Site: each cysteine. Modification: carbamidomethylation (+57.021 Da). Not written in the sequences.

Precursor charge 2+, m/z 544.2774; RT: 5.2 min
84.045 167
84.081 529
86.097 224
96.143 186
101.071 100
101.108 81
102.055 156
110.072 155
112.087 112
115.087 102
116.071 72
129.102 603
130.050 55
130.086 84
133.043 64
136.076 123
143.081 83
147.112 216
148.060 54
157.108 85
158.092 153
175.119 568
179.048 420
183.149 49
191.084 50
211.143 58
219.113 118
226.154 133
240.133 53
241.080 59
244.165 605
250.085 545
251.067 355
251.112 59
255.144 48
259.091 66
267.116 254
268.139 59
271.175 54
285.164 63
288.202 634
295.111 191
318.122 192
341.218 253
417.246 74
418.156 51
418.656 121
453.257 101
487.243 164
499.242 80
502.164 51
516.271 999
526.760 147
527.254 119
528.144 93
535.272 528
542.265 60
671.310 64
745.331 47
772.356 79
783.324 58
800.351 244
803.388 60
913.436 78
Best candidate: QRQEEELR
Assignment confidence: 98%
Mods: none; Precursor mass error: -1.4 ppm; Matched intensity: 31%; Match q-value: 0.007
What each peak is: 288.20 -> y2+; 175.12 -> y1+; 535.27 -> precursor-H2O++; 800.35 -> b6+; 86.10 -> imm L/I; 84.05 -> imm E-H2O; 102.06 -> imm E; 158.09 -> y1-NH3+; 112.09 -> imm R-NH3; 101.07 -> a1+; 157.11 -> y1-H2O+; 772.36 -> a6+; 913.44 -> b7+; 417.25 -> y3+; 671.31 -> b5+; 285.16 -> b2+; 542.27 -> b4+; 803.39 -> y6+; 268.14 -> b2-NH3+; 783.32 -> b6-NH3+; 271.18 -> y2-NH3+

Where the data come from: Tissue lysed in urea buffer with protease inhibitors, 10 kDa ultrafiltration, TCEP reduction, iodoacetamide alkylation, acetone precipitation, trypsin digestion, C18 desalting; Easy-nanoLC 1200 with Q Exactive Plus, positive mode, HCD data-dependent acquisition. Sample conditions: organism: Heteractis magnifica; material: tentacle tissue. Protease used: trypsin. The fragmentation method was HCD.